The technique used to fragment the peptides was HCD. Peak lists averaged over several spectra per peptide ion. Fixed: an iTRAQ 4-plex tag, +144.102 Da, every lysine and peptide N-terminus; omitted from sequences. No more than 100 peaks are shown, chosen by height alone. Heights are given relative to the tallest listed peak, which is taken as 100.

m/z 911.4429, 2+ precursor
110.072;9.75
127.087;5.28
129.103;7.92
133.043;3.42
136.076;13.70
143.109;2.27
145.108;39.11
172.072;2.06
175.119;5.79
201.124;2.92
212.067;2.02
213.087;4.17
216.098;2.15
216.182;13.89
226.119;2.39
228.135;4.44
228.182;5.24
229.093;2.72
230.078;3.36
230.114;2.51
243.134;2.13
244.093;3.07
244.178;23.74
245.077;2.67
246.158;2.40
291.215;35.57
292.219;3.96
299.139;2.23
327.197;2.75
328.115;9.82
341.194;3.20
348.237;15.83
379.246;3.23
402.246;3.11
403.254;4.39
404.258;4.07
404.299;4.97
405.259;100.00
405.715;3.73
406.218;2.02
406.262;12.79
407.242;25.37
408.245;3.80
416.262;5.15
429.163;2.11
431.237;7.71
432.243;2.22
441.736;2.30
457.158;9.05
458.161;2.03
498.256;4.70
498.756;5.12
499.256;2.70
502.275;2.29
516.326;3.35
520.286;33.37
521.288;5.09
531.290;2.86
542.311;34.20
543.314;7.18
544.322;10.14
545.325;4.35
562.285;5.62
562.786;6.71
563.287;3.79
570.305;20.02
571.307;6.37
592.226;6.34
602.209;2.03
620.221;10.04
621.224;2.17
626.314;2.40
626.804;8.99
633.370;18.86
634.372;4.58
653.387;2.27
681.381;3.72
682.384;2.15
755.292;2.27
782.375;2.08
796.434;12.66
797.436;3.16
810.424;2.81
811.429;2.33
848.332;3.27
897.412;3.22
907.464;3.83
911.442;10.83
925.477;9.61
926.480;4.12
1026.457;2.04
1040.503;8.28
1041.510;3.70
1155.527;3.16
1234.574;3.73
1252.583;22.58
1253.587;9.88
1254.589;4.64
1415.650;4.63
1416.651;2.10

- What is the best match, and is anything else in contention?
  VYYPDDEYIDGGK
Estimated confidence: secure, 99%
Competing matches: none in contention

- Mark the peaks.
  405.259 is y3, 145.108 is tag ion, 291.215 is y1, 542.311 is a3, 520.286 is y4, 407.242 is b2, 244.178 is b1, 1252.583 is y10, 570.305 is b3, 633.370 is y5, 348.237 is y2, 216.182 is a1, 136.076 is imm Y, 406.262 is y3 M+1, 796.434 is y6, 911.442 is parent^2, 620.221 is internal-PDDEY, 1253.587 is y10 M+1, 328.115 is internal-PDD, 925.477 is y7, 457.158 is internal-PDDE, 1040.503 is y8, 543.314 is a3 M+1, 571.307 is b3 M+1, 521.288 is y4 M+1, 1254.589 is y10 M+2, 1415.650 is y11, 634.372 is y5 M+1, 213.087 is internal-PD, 926.480 is y7 M+1, 292.219 is y1 M+1, 907.464 is y7-18, 408.245 is b2 M+1, 1234.574 is y10-18, 1041.510 is y8 M+1, 230.078 is internal-DGG, 379.246 is a2, 897.412 is b6, 797.436 is y6 M+1, 1155.527 is y9, 245.077 is internal-DE, 502.275 is y4-18, 621.224 is internal-PDDEY M+1, 1416.651 is y11 M+1, 1026.457 is b7, 458.161 is internal-PDDE M+1

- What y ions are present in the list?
  y1, y2, y3, y4, y5, y6, y7, y8, y9, y10 and y11.

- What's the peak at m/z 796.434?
  The peak at m/z 796.434 comes from y6, that is, the last 6 residues (YIDGGK), charge 1+.

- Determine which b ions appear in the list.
  b1, b2, b3, b6 and b7.